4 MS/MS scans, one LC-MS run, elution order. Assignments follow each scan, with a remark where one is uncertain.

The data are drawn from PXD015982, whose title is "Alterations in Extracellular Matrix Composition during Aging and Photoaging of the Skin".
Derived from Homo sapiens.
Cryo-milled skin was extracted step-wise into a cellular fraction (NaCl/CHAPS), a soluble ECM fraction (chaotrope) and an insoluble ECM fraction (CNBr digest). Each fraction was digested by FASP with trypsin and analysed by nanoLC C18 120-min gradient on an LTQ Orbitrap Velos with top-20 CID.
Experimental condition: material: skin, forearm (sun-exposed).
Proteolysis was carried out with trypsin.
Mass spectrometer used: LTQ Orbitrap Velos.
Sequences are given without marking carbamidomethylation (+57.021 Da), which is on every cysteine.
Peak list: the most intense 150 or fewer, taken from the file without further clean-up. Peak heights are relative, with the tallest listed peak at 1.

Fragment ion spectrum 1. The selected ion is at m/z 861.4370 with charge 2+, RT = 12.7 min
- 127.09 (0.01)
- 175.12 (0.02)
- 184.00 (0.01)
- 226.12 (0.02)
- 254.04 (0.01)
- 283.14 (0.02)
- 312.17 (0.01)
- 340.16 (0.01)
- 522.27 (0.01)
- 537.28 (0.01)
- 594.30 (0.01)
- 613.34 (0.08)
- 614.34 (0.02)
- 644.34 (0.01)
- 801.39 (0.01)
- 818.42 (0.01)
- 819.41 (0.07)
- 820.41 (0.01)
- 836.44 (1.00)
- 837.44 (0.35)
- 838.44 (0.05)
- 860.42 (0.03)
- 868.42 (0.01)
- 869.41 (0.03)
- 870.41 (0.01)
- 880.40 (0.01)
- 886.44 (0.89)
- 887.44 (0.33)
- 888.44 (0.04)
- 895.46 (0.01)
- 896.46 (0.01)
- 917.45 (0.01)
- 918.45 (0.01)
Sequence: not identified
Neutral mass: 1720.859 Da

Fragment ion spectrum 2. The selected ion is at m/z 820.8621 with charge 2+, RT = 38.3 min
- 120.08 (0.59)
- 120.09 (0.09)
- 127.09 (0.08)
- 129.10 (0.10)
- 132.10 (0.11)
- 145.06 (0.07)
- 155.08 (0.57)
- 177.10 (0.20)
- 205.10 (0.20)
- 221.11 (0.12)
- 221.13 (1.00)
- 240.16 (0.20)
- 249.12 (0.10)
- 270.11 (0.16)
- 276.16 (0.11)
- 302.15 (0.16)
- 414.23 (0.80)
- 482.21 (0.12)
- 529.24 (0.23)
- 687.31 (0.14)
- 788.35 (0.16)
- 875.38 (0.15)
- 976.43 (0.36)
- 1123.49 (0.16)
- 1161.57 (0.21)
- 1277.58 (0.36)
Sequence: no peptide assigned
Neutral mass: 1639.710 Da

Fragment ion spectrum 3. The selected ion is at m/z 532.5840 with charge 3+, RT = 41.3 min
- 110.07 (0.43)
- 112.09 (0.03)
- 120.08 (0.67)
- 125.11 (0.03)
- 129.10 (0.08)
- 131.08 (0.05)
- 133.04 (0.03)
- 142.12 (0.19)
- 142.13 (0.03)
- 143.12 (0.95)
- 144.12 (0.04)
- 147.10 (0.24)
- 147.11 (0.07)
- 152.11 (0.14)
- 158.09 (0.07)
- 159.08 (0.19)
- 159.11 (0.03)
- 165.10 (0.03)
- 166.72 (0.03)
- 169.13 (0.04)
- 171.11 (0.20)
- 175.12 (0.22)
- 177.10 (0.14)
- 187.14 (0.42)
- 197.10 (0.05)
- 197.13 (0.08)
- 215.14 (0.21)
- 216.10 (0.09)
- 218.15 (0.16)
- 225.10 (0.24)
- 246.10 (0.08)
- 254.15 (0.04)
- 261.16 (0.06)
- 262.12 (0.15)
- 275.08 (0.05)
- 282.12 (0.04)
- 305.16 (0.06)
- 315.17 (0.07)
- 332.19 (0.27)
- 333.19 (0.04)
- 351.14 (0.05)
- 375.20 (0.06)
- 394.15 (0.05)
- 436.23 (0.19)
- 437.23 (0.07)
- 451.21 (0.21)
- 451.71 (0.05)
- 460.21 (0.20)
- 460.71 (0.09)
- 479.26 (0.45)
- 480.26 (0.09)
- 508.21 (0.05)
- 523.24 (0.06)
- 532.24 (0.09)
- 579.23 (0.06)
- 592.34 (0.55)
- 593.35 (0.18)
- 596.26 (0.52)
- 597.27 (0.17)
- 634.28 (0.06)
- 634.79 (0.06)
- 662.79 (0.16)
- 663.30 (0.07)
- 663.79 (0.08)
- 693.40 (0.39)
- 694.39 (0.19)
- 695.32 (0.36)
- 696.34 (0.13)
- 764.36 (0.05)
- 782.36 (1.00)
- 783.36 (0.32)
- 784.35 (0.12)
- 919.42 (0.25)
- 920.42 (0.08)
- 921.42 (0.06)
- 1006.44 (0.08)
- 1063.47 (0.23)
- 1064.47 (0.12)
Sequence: GLTGGFGSHSVCGGFR - firm, 99%
Error: -0.6 ppm
Neutral mass: 1594.730 Da
Assigned peaks: y7 = 782.36 | a2 = 143.12 | immonium F = 120.08 | y5 = 596.26 | immonium H = 110.07 | int. LT-CO = 187.14 | y6 = 695.32 | y7 13C = 783.36 | y8 = 919.42 | int. SH = 225.10 | y10 = 1063.47 | y1 = 175.12 | b10^2+ = 451.21 | int. LT = 215.14 | b2 = 171.11 | y8^2+ = 460.21 | y4 = 436.23 | int. TG = 159.08 | y5 13C = 597.27 | y13^2+ = 662.79 | int. GGF = 262.12 | y10 13C = 1064.47 | int. TGG = 216.10 | y8^2+ 13C = 460.71 | y8 13C = 920.42 | int. LT-H2O = 197.13 | y9 = 1006.44 | y4 13C = 437.23 | y13^2+ 13C = 663.30 | y1-NH3 = 158.09 | y10-H2O^2+ = 523.24 | y5-NH3 = 579.23 | y12^2+ = 634.28 | y8 13C2 = 921.42 | y2-NH3 = 305.16 | int. CGG = 275.08 | b10^2+ 13C = 451.71 | int. TG-CO = 131.08 | int. SH-CO = 197.10 | int. GSH = 282.12 | b3-H2O = 254.15 | a2 13C = 144.12 | immonium C(cam) = 133.04 | immonium R-NH3 = 112.09

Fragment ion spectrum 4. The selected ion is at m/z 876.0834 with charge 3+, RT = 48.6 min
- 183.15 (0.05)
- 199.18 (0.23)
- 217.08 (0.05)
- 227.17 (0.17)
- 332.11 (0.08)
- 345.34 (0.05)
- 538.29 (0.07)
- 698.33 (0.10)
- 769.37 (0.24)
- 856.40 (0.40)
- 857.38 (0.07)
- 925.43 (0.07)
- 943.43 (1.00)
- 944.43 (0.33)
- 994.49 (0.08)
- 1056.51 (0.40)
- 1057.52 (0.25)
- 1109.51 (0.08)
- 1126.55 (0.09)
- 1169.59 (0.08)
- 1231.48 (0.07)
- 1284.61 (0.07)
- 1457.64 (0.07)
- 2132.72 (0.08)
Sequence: LLTSHTGNTSNSEDILSSACYTVR - good, 90%
Error: -2.2 ppm
Protein: Plakophilin-1 (PKP1, Q13835)
Position in protein: 643-666
Neutral mass: 2625.228 Da
Assigned peaks: y8 = 943.43 | y7 = 856.40 | y9 = 1056.51 | y8 13C = 944.43 | y9 13C = 1057.52 | y6 = 769.37 | a2 = 199.18 | b2 = 227.17 | y5 = 698.33 | b11 = 1126.55 | int. SED = 332.11 | y10 = 1169.59 | b10-H2O = 994.49 | b11-NH3 = 1109.51 | b14 = 1457.64 | y4 = 538.29 | y11 = 1284.61 | y8-H2O = 925.43 | int. SE = 217.08